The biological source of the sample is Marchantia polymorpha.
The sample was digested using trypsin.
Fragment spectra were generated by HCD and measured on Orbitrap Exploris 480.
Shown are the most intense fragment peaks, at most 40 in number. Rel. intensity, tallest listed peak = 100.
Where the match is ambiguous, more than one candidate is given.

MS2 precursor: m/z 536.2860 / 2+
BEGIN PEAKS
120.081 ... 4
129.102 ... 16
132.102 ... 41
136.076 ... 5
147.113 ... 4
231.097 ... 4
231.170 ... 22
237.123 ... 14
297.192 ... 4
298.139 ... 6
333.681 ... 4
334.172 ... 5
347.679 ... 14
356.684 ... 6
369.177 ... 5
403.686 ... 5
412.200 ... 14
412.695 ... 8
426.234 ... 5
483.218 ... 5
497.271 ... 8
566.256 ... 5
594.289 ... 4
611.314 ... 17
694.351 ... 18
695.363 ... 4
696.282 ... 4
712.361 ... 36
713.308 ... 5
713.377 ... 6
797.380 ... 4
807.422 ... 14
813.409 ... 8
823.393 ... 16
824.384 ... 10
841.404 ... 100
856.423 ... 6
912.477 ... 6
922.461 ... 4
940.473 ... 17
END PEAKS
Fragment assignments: 132.102 y1, 231.170 y2, 297.192 b3, 426.234 b4, 497.271 b5, 611.314 b6, 712.361 b7, 356.684 b7++, 841.404 b8, 940.473 b9, 594.289 b6-NH3, 694.351 b7-H2O, 347.679 b7-H2O++, 823.393 b8-H2O, 824.384 b8-NH3, 412.200 b8-H2O++, 412.695 b8-NH3++, 922.461 b9-H2O, 813.409 a8, 912.477 a9, 231.097 internal TE, 298.139 internal PAE, 369.177 internal PAEA, 483.218 internal PAEAN
Peptide candidates:
* KPAEANTEVL, probability 99%
Modifications: none
Monoisotopic mass: 1070.5608 Da
Precursor mass error: -3.1 ppm
Explained intensity: 78%
Cleavages seen: 7 of 9
Source protein: 26S proteasome non-ATPase regulatory subunit 1 homolog (AXG93_2458s1040, A0A176VH78)
Residues: 1003-1012
Observed mass: 1070.557 Da